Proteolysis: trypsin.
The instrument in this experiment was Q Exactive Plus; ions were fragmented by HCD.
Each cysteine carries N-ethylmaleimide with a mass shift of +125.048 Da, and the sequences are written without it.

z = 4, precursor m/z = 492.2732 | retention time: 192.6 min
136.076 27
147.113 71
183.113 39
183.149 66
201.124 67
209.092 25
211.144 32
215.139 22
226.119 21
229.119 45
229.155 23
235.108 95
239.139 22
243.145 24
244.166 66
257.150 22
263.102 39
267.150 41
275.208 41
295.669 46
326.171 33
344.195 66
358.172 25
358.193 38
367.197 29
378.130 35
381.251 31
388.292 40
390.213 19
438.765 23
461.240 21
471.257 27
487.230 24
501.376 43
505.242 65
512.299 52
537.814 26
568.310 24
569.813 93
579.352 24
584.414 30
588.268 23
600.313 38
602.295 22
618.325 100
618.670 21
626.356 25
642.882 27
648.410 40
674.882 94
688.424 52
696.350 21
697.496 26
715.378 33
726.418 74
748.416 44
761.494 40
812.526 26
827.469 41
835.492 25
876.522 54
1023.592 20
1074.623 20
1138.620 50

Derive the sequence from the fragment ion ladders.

The precursor has m/z 492.2732 and charge 4+, which gives a neutral mass of 1965.064 Da.

y ladder (C-terminus first), start = water + proton (19.018):
y1 147.113: +128.095 = K
y2 275.208: +128.095 = K
y3 388.292: +113.084 = L/I
y4 501.376: +113.084 = L/I
y5 648.410: +147.034 = M(+15.99)
y6 761.494: +113.084 = L/I
y7 876.522: +115.028 = D
y8 1023.592: +147.070 = F
y9 1138.620: +115.028 = D
Mass difference, last y ion to MH+: 827.45 = residues left unassigned

b-ion ladder, read starting at the N-terminus, from a single proton (1.007):
b2 229.119: +228.112 = a gap, perhaps D + L/I, or E + V, or M + P
b4 471.257: +242.138 = a gap, perhaps E + L/I, or K + N
b5 618.325: +147.068 = F
b6 715.378: +97.053 = P

From b 715.378, y 1138.620 and the neutral mass: 113.08 = L/I

The steps fix [228.112][242.138]FPLDFDLM(ox)LLKK, where a mass stands for residues that they leave open. L = Leu or Ile.

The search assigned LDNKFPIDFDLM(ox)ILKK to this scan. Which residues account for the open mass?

LD weighs 228.111, for the gap of 228.112.
NK weighs 242.138, for the gap of 242.138.
The peptide's calculated mass is 1965.065 Da.

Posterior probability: 0.99
Assigned peaks: [(147.113, "y(1)"), (183.149, "int(PI-28)"), (201.124, "a(2)"), (211.144, "int(PI)"), (229.119, "b(2)"), (235.108, "int(DF-28)"), (243.145, "int(NK)"), (263.102, "int(DF)"), (275.208, "y(2)"), (326.171, "int(PID)"), (358.172, "int(DNK)"), (358.193, "b(6)^2"), (378.130, "int(DFD)"), (381.251, "y(6)^2"), (388.292, "y(3)"), (390.213, "int(NKF)"), (438.765, "y(7)^2"), (471.257, "b(4)"), (501.376, "y(4)"), (505.242, "int(DNKF)"), (512.299, "y(8)^2"), (537.814, "y(9)-64^2"), (569.813, "y(9)^2"), (584.414, "y(5)-64"), (588.268, "int(PIDFD)"), (600.313, "b(5)-18"), (618.325, "b(5)"), (626.356, "y(10)^2"), (642.882, "y(11)-64^2"), (648.410, "y(5)"), (674.882, "y(11)^2"), (697.496, "y(6)-64"), (715.378, "b(6)"), (748.416, "y(12)^2"), (761.494, "y(6)"), (812.526, "y(7)-64"), (876.522, "y(7)"), (1023.592, "y(8)"), (1074.623, "y(9)-64"), (1138.620, "y(9)")]